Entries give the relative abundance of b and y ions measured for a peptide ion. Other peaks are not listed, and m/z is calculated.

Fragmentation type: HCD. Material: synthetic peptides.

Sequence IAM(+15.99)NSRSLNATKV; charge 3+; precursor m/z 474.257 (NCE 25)
118.086 2 <y1>
185.128 15 <b2>
246.181 4 <y2>
332.164 3 <b3>
347.229 2 <y3>
388.690 1 <b7++>
418.266 2 <y4>
444.767 1 <y8++>
445.232 2 <b8++>
488.283 5 <y9++>
502.253 2 <b9++>
532.309 5 <y5>
537.772 2 <b10++>
545.304 18 <y10++>
588.296 2 <b11++>
618.822 68 <y11++>
654.340 100 <y12++>
776.372 1 <b7>

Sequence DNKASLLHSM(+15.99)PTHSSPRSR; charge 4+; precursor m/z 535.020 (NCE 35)
175.119 16 <y1>
230.077 17 <b2>
258.156 2 <y4++>
262.151 2 <y2>
301.672 2 <y5++>
342.181 5 <y9+++>
345.188 5 <y6++>
358.172 4 <b3>
413.718 10 <y7++>
420.203 5 <y11+++>
429.209 12 <b4>
440.238 10 <b8++>
464.241 10 <y8++>
465.890 51 <y12+++>
483.754 7 <b9++>
503.584 20 <y13+++>
512.768 100 <y9++>
541.279 21 <y14+++>
570.290 54 <y15+++>
586.285 21 <y10++>
593.969 100 <y16+++>
629.325 7 <b6>
629.802 57 <y11++>
636.667 29 <y17+++>
656.322 2 <b12++>
689.369 8 <y6>
698.331 30 <y12++>
742.409 7 <b7>
754.873 8 <y13++>
811.415 2 <y14++>
854.931 3 <y15++>
890.450 2 <y16++>

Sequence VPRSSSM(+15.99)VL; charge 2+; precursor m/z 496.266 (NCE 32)
132.102 16 <y1>
231.170 15 <y2>
307.666 2 <b6++>
353.230 2 <b3>
381.184 21 <b7++>
430.718 2 <b8++>
446.731 1 <y8++>
527.294 4 <b5>
614.326 20 <b6>
761.361 100 <b7>
795.403 2 <y7>
860.429 18 <b8>
892.456 7 <y8>

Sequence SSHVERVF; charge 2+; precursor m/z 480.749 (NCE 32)
166.086 9 <y1>
175.071 3 <b2>
265.155 2 <y2>
312.130 20 <b3>
348.675 14 <b6++>
393.716 98 <y6++>
398.209 5 <b7++>
411.199 5 <b4>
421.256 8 <y3>
437.233 21 <y7++>
540.241 2 <b5>
550.298 53 <y4>
649.367 100 <y5>
696.342 2 <b6>
786.426 17 <y6>
873.458 2 <y7>

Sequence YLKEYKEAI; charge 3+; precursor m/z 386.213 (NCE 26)
132.102 46 <y1>
203.139 9 <y2>
277.155 18 <b2>
332.182 2 <y3>
405.250 3 <b3>
413.229 5 <b6++>
440.742 74 <y7++>
460.277 14 <y4>
477.750 17 <b7++>
497.284 100 <y8++>
513.269 58 <b8++>
534.292 13 <b4>
623.340 17 <y5>
697.356 12 <b5>
752.383 48 <y6>
825.451 3 <b6>
880.477 11 <y7>

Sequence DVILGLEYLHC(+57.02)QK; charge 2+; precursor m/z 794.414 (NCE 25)
147.113 4 <y1>
215.103 40 <b2>
275.171 4 <y2>
328.187 73 <b3>
435.202 21 <y3>
441.271 13 <b4>
498.292 20 <b5>
545.771 3 <y8++>
572.261 30 <y4>
574.282 22 <y9++>
611.376 9 <b6>
630.824 57 <y10++>
685.345 14 <y5>
687.366 54 <y11++>
736.900 6 <y12++>
740.419 9 <b7>
848.408 26 <y6>
903.482 10 <b8>
977.451 36 <y7>
1016.566 6 <b9>
1090.535 20 <y8>
1147.556 100 <y9>
1153.625 10 <b10>
1260.641 44 <y10>
1313.656 4 <b11>
1373.725 8 <y11>
1441.714 5 <b12>

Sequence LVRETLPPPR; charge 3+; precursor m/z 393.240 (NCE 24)
175.119 4 <y1>
185.116 2 <y3++>
233.642 60 <y4++>
272.172 6 <y2>
300.179 5 <b5++>
356.721 2 <b6++>
369.224 35 <y3>
466.277 100 <y4>
483.280 4 <y8++>
498.303 3 <b4>
532.814 3 <y9++>
599.351 47 <b5>
712.435 37 <b6>

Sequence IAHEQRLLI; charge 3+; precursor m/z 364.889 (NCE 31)
132.102 28 <y1>
185.128 6 <b2>
245.186 4 <y2>
322.187 11 <b3>
368.198 100 <b6++>
424.741 27 <b7++>
451.230 3 <b4>
454.769 44 <y7++>
481.283 6 <b8++>
490.288 16 <y8++>
514.371 7 <y4>
579.289 2 <b5>
642.430 33 <y5>
735.390 16 <b6>
771.472 86 <y6>
848.474 8 <b7>
908.531 4 <y7>

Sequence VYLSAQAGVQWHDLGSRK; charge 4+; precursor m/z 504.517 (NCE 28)
147.113 11 <y1>
263.139 29 <b2>
280.679 4 <y5++>
376.223 7 <b3>
406.722 7 <y7++>
409.219 4 <y10+++>
447.267 7 <y4>
451.906 4 <y12+++>
463.255 7 <b4>
499.762 20 <y8++>
518.271 5 <y14+++>
534.292 11 <b5>
560.352 11 <y5>
563.791 31 <y9++>
584.976 4 <y16+++>
613.325 27 <y10++>
623.652 4 <b17+++>
639.331 5 <y17+++>
641.836 89 <y11++>
662.351 13 <b6>
675.378 11 <y6>
677.355 100 <y12++>
741.384 16 <y13++>
776.903 13 <y14++>
790.409 4 <b8>
812.437 16 <y7>
820.419 24 <y15++>
876.961 2 <y16++>
998.517 5 <y8>
1126.575 2 <y9>

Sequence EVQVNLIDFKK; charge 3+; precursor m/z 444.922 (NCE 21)
147.113 2 <y1>
211.642 2 <y3++>
229.118 5 <b2>
269.155 5 <y4++>
275.208 1 <y2>
325.697 8 <y5++>
357.177 1 <b3>
382.239 11 <y6++>
422.276 8 <y3>
439.261 65 <y7++>
456.245 1 <b4>
488.795 100 <y8++>
537.303 31 <y4>
552.824 85 <y9++>
570.288 2 <b5>
602.358 2 <y10++>
650.387 20 <y5>
683.372 4 <b6>
763.471 6 <y6>
877.514 5 <y7>

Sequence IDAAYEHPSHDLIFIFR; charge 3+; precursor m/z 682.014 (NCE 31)
175.119 10 <y1>
229.118 51 <b2>
300.155 25 <b3>
322.187 4 <y2>
371.193 3 <b4>
435.271 4 <y3>
530.801 9 <y8++>
561.254 4 <b10++>
582.340 23 <y4>
618.768 12 <b11++>
622.843 24 <y10++>
675.310 6 <b12++>
691.372 30 <y11++>
695.424 16 <y5>
755.894 9 <y12++>
808.508 16 <y6>
837.425 41 <y13++>
872.944 43 <y14++>
908.462 84 <y15++>
923.535 19 <y7>
965.976 100 <y16++>
1060.594 8 <y8>
1147.626 14 <y9>
1244.679 83 <y10>
1381.738 3 <y11>

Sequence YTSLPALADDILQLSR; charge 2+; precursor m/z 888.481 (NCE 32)
175.119 5 <y1>
262.151 6 <y2>
265.118 15 <b2>
352.150 10 <b3>
375.235 4 <y3>
465.234 2 <b4>
503.294 7 <y4>
616.378 7 <y5>
656.367 18 <y12++>
712.909 2 <y13++>
729.462 15 <y6>
844.489 15 <y7>
959.516 15 <y8>
1030.553 29 <y9>
1143.637 17 <y10>
1214.674 10 <y11>
1311.727 100 <y12>
1424.811 2 <y13>
1511.843 5 <y14>